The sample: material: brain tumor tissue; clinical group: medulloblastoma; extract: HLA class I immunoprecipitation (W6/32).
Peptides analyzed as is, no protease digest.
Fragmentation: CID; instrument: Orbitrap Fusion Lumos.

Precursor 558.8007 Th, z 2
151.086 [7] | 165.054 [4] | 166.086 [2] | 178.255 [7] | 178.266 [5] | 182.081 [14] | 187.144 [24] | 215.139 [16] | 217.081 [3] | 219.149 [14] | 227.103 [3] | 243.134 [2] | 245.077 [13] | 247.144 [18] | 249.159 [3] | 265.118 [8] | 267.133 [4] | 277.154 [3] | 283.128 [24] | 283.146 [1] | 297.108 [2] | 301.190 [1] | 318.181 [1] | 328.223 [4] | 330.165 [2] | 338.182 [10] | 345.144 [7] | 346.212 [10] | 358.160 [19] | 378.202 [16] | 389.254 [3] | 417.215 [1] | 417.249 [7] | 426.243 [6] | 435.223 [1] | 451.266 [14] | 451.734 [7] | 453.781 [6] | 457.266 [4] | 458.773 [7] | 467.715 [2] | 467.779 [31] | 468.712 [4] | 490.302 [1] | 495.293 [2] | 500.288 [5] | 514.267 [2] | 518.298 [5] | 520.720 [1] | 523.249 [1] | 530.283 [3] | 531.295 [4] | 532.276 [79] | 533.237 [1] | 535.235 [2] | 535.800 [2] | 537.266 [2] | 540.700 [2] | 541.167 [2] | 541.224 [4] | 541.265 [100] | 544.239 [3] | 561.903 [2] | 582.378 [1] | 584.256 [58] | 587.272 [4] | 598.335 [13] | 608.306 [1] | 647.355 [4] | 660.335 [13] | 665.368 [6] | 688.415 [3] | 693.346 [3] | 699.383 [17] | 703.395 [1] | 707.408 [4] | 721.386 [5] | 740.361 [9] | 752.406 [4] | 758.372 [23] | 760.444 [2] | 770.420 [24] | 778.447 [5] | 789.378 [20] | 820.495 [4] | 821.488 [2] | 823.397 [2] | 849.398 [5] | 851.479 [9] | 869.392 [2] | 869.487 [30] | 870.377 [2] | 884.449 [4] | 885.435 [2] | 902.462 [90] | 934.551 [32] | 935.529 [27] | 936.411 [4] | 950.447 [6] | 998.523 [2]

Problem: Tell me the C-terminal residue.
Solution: Y, that is, tyrosine.

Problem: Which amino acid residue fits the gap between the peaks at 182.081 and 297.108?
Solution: The distance between the peaks is 115.027, which fits the residue mass of aspartate (D), 115.027.

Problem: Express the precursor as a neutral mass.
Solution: (m/z − 1.00728) × 2 = 1115.587 Da.

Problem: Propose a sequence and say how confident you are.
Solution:
1. TLLELHLDY (prob. 99%)

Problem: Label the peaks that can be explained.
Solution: 182.081 is y1; 187.144 is a2; 215.139 is b2; 297.108 is y2; 328.223 is b3; 451.734 is y7++; 457.266 is b4; 660.335 is y5; 707.408 is b6; 789.378 is y6; 820.495 is b7; 884.449 is y7-H2O; 902.462 is y7; 935.529 is b8
Probably co-isolated: VFVATFLRY (2+), giving 247.144 is b2; 338.182 is y2; 346.212 is b3; 417.249 is b4; 451.266 is y3; 518.298 is b5; 598.335 is y4; 665.368 is b6; 699.383 is y5; 770.420 is y6; 778.447 is b7; 869.487 is y7; 934.551 is b8